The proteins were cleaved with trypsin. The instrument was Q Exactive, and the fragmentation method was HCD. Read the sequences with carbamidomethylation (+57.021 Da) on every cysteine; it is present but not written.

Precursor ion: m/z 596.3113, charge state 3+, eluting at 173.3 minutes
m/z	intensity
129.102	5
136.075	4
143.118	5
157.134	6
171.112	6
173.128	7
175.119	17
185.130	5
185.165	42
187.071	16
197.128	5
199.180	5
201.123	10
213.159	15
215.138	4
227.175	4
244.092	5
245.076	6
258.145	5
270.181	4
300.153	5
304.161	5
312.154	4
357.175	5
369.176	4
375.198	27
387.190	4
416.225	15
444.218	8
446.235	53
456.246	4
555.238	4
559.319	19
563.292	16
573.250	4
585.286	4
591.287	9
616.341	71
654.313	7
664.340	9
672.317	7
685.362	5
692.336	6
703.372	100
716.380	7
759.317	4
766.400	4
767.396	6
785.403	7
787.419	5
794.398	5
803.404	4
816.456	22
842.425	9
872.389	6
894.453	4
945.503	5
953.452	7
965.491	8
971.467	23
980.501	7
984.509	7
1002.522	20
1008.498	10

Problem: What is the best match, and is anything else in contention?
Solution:
- VIGADESLGELSGLAAER | firm, 99%

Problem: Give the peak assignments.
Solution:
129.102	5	n/a
136.075	4	n/a
143.118	5	internal IG-CO
157.134	6	internal LA-CO
171.112	6	internal IG
173.128	7	internal SL-CO
175.119	17	y1
185.130	5	internal LA
185.165	42	a2
187.071	16	internal AD
197.128	5	n/a
199.180	5	n/a
201.123	10	internal SL
213.159	15	b2
215.138	4	n/a
227.175	4	n/a
244.092	5	internal GAD
245.076	6	internal DE
258.145	5	internal SLG
270.181	4	b3
300.153	5	internal LGE
304.161	5	y2
312.154	4	n/a
357.175	5	internal IGAD
369.176	4	n/a
375.198	27	y3
387.190	4	internal ESLG
416.225	15	n/a
444.218	8	n/a
446.235	53	y4
456.246	4	b5
555.238	4	n/a
559.319	19	y5
563.292	16	n/a
573.250	4	n/a
585.286	4	b6
591.287	9	n/a
616.341	71	y6
654.313	7	b7-H2O
664.340	9	n/a
672.317	7	b7
685.362	5	y7-H2O
692.336	6	n/a
703.372	100	y7
716.380	7	n/a
759.317	4	n/a
766.400	4	n/a
767.396	6	b8-H2O
785.403	7	b8
787.419	5	n/a
794.398	5	n/a
803.404	4	n/a
816.456	22	y8
842.425	9	b9
872.389	6	n/a
894.453	4	n/a
945.503	5	y9
953.452	7	b10-H2O
965.491	8	n/a
971.467	23	b10
980.501	7	n/a
984.509	7	y10-H2O
1002.522	20	y10
1008.498	10	n/a

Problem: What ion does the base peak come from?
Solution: At m/z 703.372 the ion is y7, which denotes the last 7 residues (SGLAAER), charge 1+.

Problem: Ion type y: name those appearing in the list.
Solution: y1, y2, y3, y4, y5, y6, y7, y8, y9 and y10.

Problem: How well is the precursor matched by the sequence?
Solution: A theoretical m/z of 596.3109 puts the error at +0.7 ppm.

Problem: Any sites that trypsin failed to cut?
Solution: No, none.